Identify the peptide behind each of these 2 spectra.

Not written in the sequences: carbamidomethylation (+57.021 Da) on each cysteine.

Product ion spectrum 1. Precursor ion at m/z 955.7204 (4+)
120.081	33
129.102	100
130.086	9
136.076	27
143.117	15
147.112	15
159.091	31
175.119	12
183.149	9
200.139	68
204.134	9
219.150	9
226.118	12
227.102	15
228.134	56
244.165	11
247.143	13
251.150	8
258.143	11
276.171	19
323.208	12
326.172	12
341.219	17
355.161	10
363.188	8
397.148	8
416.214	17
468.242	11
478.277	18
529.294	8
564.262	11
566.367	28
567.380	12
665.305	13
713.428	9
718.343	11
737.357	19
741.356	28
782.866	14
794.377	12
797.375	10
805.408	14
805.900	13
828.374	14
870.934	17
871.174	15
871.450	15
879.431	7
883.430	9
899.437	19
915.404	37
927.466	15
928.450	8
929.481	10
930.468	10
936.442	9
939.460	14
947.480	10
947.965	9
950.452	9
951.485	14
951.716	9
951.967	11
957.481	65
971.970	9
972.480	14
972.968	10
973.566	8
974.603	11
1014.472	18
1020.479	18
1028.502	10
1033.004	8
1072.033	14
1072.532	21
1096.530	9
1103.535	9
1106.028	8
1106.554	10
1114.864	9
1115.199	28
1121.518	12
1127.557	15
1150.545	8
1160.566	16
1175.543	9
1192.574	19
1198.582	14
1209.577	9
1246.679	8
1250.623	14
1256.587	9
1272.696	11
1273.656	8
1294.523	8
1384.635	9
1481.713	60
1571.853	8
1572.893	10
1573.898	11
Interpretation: NIIHGSDGPETAKDEISLWFKPQELVSYTSNSEK - 99%
Assigned peaks:
| m/z | ion |
|---|---|
| 120.081 | immonium F |
| 129.102 | y1-H2O |
| 130.086 | y1-NH3 |
| 136.076 | immonium Y |
| 147.112 | y1 |
| 159.091 | immonium W |
| 200.139 | a2 |
| 226.118 | internal PQ |
| 227.102 | internal PE |
| 228.134 | b2 |
| 251.150 | internal IH |
| 258.143 | y2-H2O |
| 276.171 | internal FK |
| 323.208 | b3-H2O |
| 341.219 | b3 |
| 355.161 | internal PQE |
| 363.188 | y3 |
| 397.148 | internal HGSD |
| 416.214 | internal TAKD |
| 468.242 | internal PQEL |
| 478.277 | b4 |
| 564.262 | y5 |
| 665.305 | y6 |
| 718.343 | b14++ |
| 737.357 | b7 |
| 741.356 | y13++ |
| 782.866 | b15++ |
| 794.377 | b8 |
| 805.408 | y14++ |
| 828.374 | y7 |
| 915.404 | y8 |
| 930.468 | b18-H2O++ |
| 939.460 | b18++ |
| 971.970 | y16++ |
| 972.480 | y16++ 13C |
| 1014.472 | y9 |
| 1020.479 | b10 |
| 1072.033 | y18++ |
| 1072.532 | y18++ 13C |
| 1106.028 | b20++ |
| 1114.864 | y30+++ |
| 1115.199 | b30+++ |
| 1121.518 | b11 |
| 1127.557 | y10 |
| 1160.566 | y31+++ |
| 1175.543 | b12-NH3 |
| 1192.574 | b12 |
| 1250.623 | y21++ |
| 1256.587 | y11 |
| 1273.656 | b23-H2O++ |
| 1384.635 | y12 |
| 1481.713 | y13 |

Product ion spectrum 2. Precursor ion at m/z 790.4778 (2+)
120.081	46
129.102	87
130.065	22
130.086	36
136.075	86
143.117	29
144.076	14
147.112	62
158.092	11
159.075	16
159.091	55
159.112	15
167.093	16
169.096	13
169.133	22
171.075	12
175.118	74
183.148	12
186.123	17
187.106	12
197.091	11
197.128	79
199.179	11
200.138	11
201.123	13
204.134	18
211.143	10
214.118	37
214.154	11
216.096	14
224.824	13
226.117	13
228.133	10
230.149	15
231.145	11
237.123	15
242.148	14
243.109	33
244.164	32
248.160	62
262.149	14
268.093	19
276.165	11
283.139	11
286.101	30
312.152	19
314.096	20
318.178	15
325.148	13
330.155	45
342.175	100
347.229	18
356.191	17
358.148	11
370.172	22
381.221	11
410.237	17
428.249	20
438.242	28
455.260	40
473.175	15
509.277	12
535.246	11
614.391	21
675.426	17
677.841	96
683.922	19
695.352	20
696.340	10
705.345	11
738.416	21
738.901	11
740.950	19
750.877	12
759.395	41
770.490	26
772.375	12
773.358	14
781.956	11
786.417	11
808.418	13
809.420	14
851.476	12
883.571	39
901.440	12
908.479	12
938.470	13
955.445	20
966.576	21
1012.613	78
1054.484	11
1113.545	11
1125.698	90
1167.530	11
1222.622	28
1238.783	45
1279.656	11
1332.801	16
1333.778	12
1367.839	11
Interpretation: VNQLIEIRPGIVTK - 99%
Assigned peaks:
| m/z | ion |
|---|---|
| 129.102 | y1-H2O |
| 130.086 | y1-NH3 |
| 147.112 | y1 |
| 186.123 | a2 |
| 197.091 | b2-NH3 |
| 214.118 | b2 |
| 230.149 | y2-H2O |
| 248.160 | y2 |
| 325.148 | b3-NH3 |
| 342.175 | b3 |
| 347.229 | y3 |
| 356.191 | internal NQL |
| 455.260 | b4 |
| 614.391 | y6 |
| 683.922 | y12++ |
| 740.950 | y13++ |
| 770.490 | y7 |
| 781.956 | precursor-NH3++ |
| 883.571 | y8 |
| 966.576 | b8 |
| 1012.613 | y9 |
| 1125.698 | y10 |
| 1238.783 | y11 |
| 1332.801 | b12 |

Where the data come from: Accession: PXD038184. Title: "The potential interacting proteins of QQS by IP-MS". The sample material stems from Arabidopsis thaliana. Proteolysis was carried out with trypsin. The mass spectrometer used was LTQ, with HCD as the fragmentation method.